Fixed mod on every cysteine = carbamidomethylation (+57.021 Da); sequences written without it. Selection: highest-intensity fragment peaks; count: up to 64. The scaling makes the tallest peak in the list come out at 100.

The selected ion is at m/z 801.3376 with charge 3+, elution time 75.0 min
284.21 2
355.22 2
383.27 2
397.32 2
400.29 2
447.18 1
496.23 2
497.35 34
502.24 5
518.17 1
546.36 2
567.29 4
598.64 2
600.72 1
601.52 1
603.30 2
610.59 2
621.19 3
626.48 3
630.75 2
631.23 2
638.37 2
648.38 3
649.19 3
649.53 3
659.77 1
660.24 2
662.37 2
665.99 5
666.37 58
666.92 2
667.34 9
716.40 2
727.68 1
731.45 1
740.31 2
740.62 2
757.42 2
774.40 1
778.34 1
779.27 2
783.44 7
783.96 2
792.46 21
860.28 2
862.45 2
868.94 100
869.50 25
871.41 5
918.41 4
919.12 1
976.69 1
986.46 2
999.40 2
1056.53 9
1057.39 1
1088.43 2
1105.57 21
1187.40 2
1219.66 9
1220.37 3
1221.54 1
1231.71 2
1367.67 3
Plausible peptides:
  GFQYAVPQCSQGDCSNLDEAR: tentative
Neutral mass: 2400.991 Da
Ions assigned:
868.94	y15++
666.37	b6
1105.57	b20-H2O++
567.29	b5
918.41	y16++
649.19	b6-NH3
648.38	b6-H2O
638.37	a6
496.23	b4

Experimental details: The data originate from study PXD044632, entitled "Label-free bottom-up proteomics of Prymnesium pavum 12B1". Source organism: Prymnesium parvum. Sample details: strain: 12B1; material: lyophilized cell pellet; extract: tryptic peptides (urea/SDS lysate). Digestion of the proteins employed trypsin. The instrument was Orbitrap Fusion, and the fragmentation method was CID. Expect fragment mass errors of up to 0.5 m/z.